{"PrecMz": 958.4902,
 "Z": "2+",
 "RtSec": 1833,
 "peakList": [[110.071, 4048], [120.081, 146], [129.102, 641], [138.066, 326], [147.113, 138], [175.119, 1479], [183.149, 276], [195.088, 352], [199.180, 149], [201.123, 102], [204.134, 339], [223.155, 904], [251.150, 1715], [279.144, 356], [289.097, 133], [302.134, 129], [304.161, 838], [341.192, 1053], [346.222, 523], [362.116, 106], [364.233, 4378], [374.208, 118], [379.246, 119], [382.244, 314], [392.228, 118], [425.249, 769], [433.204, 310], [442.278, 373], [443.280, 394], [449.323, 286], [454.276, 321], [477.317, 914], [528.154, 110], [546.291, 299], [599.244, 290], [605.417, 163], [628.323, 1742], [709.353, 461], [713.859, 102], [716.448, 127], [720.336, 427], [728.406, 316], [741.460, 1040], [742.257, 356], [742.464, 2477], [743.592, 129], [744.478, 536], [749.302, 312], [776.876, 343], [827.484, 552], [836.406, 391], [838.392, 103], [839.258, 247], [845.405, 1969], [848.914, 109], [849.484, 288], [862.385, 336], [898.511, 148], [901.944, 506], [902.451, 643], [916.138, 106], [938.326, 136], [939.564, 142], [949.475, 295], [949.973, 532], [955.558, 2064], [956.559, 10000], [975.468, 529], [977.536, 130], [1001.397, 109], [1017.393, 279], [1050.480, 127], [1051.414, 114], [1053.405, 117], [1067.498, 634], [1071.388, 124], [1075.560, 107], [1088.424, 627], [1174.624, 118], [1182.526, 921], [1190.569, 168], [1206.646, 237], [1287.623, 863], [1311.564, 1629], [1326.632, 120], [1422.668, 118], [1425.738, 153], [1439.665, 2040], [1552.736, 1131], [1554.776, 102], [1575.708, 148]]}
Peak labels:
immonium H 110.071
y(1) 175.119
a(2) 199.180
internal-LH-CO 223.155
internal-LH 251.150
y(2) 304.161
b(3)-H2O 346.222
b(3) 364.233
internal-HLK 379.246
b(7)^2+ 425.249
y(3) 433.204
a(4) 449.323
b(4) 477.317
y(4) 546.291
b(5) 605.417
y(5) 709.353
b(6)-H2O 716.448
y(11)^2+ 720.336
y(12)^2+ 776.876
y(13)-H2O^2+ 836.406
y(6) 838.392
y(13)^2+ 845.405
b(7) 849.484
y(14)^2+ 901.944
y(14)^2+ 13C 902.451
precursor-H2O^2+ 949.475
precursor-NH3^2+ 949.973
b(8) 977.536
y(8)-NH3 1050.480
y(8) 1067.498
y(9) 1182.526
y(10) 1311.564
y(11) 1439.665
y(12) 1552.736
Shortlist:
* ILHLKEDQTEYLEER [99%]
PTMs: none
Theoretical neutral mass: 1914.9687 Da
Precursor error: -1.5 ppm
Intensity explained: 49%
Observed mass: 1914.966 Da
Residues the ladder does not order: none

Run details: Sample species: Homo sapiens. Sample details: run type: fraction series; strain: HCCLM3; material: cells; health: hepatocellular carcinoma; method: Q Exactive, data-dependent LC-MS/MS. Tandem mass spectra were obtained by HCD.